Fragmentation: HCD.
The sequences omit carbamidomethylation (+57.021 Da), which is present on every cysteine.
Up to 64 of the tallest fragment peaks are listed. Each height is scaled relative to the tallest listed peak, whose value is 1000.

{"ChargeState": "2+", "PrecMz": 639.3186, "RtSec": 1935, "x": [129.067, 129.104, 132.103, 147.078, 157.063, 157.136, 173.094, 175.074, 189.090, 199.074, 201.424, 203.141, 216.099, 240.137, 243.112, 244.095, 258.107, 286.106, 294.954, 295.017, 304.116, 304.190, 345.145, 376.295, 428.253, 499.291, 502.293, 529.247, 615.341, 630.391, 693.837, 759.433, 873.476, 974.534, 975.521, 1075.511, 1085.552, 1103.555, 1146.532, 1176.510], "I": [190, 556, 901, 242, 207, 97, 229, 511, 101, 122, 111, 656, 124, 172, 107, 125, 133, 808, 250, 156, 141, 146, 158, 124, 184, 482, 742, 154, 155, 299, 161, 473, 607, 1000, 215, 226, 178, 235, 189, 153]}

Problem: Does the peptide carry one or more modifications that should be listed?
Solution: Nope.

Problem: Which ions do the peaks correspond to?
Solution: 974.53 is y(9), 132.10 is y(1), 286.11 is b(3)-H2O, 502.29 is y(5), 203.14 is y(2), 873.48 is y(8), 175.07 is b(2), 759.43 is y(7), 630.39 is y(6), 147.08 is a(2), 1103.56 is y(10), 173.09 is int(TA), 1075.51 is b(10), 157.06 is b(2)-H2O, 1146.53 is b(11), 428.25 is int(KPTT), 1085.55 is y(10)-H2O, 345.15 is int(ETN), 529.25 is b(10)-H2O++, 304.19 is y(3), 304.12 is b(3), 244.10 is int(NE), 216.10 is int(TN)

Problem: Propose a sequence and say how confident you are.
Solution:
1) SSETNEKPTTAL (prob. 0.99)

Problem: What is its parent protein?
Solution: Sterile alpha motif domain-containing protein 7 (SAMD7, Q7Z3H4), residues 237 to 248.